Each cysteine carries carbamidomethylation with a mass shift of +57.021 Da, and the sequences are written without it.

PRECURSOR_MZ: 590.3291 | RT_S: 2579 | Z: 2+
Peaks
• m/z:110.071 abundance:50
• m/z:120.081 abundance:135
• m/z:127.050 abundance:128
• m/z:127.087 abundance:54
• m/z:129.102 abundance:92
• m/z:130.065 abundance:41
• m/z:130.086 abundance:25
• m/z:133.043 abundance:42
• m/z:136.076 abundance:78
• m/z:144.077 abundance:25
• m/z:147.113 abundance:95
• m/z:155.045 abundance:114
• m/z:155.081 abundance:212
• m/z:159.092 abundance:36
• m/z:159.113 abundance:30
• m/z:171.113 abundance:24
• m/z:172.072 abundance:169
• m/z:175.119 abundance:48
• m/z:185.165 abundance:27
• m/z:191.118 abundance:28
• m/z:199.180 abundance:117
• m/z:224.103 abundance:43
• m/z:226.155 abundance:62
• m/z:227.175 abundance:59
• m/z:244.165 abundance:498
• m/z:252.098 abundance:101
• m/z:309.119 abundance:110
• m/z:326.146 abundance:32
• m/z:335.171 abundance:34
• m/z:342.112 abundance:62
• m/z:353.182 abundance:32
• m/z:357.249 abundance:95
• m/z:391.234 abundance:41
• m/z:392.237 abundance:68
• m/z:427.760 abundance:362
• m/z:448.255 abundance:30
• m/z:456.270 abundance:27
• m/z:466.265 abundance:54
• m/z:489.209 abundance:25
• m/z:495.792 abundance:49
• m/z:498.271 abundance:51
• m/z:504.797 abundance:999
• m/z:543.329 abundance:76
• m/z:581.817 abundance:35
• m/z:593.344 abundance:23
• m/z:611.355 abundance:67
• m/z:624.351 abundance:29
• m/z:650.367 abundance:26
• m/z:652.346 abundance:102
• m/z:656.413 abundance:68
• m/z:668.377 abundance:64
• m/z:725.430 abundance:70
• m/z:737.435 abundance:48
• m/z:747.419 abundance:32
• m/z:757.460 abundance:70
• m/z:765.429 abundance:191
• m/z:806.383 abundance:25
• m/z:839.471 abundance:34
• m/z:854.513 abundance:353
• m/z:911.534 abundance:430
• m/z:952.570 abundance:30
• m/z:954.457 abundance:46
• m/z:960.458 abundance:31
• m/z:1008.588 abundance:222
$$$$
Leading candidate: GNPGPTLWLPK
Assignment confidence: confident
Modifications: none
Monoisotopic mass: 1178.6448 Da
Intensity explained: 73%
Backbone bonds with an ion: 9 of 10
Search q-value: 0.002
Order not fixed by the main ion series: G1-N2
Identified fragments: 147.113 y1 | 244.165 y2 | 357.249 y3 | 543.329 y4 | 656.413 y5 | 757.460 y6 | 854.513 y7 | 427.760 y7 2+ | 911.534 y8 | 456.270 y8 2+ | 1008.588 y9 | 504.797 y9 2+ | 172.072 b2 | 326.146 b4 | 129.102 y1-H2O | 130.086 y1-NH3 | 226.155 y2-H2O | 495.792 y9-H2O 2+ | 155.045 b2-NH3 | 252.098 b3-NH3 | 309.119 b4-NH3 | 806.383 b8-NH3 | 144.077 a2 | 581.817 precursor-NH3 2+ | 127.087 internal PG-CO | 155.081 internal PG | 353.182 internal PGPT | 466.265 internal PGPTL | 498.271 internal PTLW | 611.355 internal PTLWL | 652.346 internal PGPTLW | 159.092 W immonium

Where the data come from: Enzyme used for proteolysis: trypsin. Spectra were recorded on Orbitrap Exploris 480 using HCD fragmentation.